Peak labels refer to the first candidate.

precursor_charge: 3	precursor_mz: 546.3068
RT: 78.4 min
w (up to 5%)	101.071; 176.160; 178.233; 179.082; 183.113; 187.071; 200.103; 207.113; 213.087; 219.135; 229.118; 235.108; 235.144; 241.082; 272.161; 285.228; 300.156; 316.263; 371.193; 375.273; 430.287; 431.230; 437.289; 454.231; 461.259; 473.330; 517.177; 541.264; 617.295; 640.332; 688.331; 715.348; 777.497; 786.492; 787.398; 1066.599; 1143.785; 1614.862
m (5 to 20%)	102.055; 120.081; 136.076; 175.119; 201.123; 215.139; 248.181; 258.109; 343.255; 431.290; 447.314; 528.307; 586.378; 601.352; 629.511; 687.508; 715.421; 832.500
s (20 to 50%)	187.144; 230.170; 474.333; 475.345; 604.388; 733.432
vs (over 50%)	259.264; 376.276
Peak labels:
y1	376.276
y2	475.345
y3	604.388
y4	733.432
y5	832.500
y7	1066.599
b2	215.139
b3	272.161
y3-H2O	586.378
y4-H2O	715.421
b5-H2O	454.231
b7-H2O	640.332
b8-H2O	787.398
a2	187.144
int GE	187.071
int VE-CO	201.123
int SF-CO	207.113
int VE	229.118
int SF	235.108
int GEA	258.109
int LGE	300.156
int LGEA	371.193
immonium E	102.055
immonium F	120.081
tag ion	230.170
Best hit: TLGEAVSFVEEVK(tmt) (0.99)
Mods: a TMT 6/10/11-plex tag on K13
Chemical formula: C71[13C]4H122N15[15N]O24
Monoisotopic mass: 1635.8922 Da
Share of listed intensity explained: 54%
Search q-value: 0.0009
From protein: Triosephosphate isomerase (tpiA, P27876)
Protein positions: 15-27
Protein's organism: Bacillus subtilis
Observed mass: 1635.899 Da
Order taken from the database: T1-L2, E4-V6, S7-F8

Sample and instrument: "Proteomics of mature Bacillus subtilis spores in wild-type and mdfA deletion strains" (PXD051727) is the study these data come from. Sample origin: Bacillus subtilis PY79. The sample: strain: PY79; material: mature spores; extract: high pH reversed-phase peptide fraction; fraction: 2. Digestion: trypsin. Instrument | Orbitrap Fusion.